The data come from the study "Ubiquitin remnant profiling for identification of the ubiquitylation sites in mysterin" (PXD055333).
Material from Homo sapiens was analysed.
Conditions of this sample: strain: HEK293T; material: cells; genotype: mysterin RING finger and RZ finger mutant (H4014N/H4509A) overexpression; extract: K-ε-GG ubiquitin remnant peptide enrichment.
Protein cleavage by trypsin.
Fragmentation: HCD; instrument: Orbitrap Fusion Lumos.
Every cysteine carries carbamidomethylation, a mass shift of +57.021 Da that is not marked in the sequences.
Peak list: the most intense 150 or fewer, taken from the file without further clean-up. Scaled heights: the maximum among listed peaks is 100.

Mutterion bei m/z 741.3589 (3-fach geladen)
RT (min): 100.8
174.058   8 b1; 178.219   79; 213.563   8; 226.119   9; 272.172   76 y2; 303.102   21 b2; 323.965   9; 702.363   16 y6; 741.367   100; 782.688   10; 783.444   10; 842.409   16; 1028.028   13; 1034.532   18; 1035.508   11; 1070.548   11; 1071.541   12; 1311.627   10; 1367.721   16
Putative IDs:
1) [Acetyl]-MELSESVQK[GG]GFQMLADPR, 0.60